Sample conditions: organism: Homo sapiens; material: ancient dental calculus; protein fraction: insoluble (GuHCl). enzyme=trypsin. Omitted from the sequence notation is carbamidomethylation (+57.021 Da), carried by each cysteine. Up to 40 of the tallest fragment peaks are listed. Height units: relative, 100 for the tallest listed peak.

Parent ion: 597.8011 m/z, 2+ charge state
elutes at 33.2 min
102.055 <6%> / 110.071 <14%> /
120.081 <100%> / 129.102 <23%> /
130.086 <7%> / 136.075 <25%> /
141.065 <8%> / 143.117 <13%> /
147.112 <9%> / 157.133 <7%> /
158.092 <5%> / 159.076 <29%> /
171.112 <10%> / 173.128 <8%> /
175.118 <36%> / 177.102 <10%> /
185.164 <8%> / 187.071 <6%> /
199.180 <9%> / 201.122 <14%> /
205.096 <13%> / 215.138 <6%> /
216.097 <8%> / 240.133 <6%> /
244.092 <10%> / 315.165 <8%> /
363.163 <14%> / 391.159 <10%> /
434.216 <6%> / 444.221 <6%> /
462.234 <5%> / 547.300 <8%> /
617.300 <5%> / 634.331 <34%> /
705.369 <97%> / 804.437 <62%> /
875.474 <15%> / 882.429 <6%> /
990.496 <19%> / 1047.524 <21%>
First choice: FGN(deam)AVASLCVR (99%)
Modifications: deamidation on N3 | Theoretical neutral mass: 1193.5863 Da | Share of listed intensity explained: 79% | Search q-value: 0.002 | Residues whose order the peaks leave open: C9-V10
Ions assigned: y1 175.118; y3 434.216; y4 547.300; y5 634.331; y6 705.369; y7 804.437; y8 875.474; y9 990.496; y10 1047.524; b2 205.096; b4 391.159; y1-NH3 158.092; y5-NH3 617.300; a2 177.102; a4 363.163; AS-H2O internal 141.065; AV-CO internal 143.117; AS internal 159.076; AV internal 171.112; SL-CO internal 173.128; N(deam)A internal 187.071; SL internal 201.122; GN(deam)A internal 244.092; immonium F 120.081